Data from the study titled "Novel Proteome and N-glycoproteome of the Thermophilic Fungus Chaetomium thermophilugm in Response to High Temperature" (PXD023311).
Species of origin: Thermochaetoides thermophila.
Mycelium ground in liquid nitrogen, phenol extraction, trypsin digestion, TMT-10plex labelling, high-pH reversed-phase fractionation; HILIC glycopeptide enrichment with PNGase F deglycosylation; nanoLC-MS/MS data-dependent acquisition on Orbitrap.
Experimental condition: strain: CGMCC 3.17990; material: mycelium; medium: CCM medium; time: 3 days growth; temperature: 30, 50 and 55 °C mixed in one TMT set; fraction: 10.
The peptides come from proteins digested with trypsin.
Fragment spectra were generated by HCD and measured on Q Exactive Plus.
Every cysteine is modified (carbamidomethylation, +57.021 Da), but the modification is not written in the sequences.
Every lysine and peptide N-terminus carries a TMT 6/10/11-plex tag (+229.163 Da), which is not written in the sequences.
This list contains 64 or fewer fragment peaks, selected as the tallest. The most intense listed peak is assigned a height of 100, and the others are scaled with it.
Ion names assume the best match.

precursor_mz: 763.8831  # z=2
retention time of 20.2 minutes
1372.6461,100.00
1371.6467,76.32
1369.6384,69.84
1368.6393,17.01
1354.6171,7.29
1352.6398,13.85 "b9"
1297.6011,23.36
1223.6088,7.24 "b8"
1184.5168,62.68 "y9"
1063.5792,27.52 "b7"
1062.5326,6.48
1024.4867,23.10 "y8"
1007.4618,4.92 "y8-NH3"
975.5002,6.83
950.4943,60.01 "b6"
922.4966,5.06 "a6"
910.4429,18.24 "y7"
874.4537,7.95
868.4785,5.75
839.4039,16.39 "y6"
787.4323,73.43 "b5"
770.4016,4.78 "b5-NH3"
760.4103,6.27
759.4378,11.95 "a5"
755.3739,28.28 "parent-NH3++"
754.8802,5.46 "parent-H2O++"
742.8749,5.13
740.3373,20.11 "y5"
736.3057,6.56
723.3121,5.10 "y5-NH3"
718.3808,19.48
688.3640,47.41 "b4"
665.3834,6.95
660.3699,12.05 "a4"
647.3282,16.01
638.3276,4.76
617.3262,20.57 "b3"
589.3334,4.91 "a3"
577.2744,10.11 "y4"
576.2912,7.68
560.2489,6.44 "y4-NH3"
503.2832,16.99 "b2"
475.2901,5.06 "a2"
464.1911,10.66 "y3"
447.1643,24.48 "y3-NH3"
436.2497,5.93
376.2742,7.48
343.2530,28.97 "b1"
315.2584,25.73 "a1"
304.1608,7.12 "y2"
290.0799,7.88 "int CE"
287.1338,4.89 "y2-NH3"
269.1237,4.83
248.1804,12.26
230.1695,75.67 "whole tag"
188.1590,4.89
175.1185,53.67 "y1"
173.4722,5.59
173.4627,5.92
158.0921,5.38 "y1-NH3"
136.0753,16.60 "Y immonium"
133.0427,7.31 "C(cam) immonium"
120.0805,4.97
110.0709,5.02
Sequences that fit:
1. LCNAVYICER (near certain)
Mods: only the fixed ones; Precursor mass error: -4.4 ppm; Explained intensity: 63%; Backbone bonds with an ion: 9 of 9; Protein: Succinate--CoA ligase [ADP-forming] subunit beta, mitochondrial (CTHT_0005390, G0RY46); Protein positions: 578-587; Protein's organism: Chaetomium thermophilum; Order taken from the database: none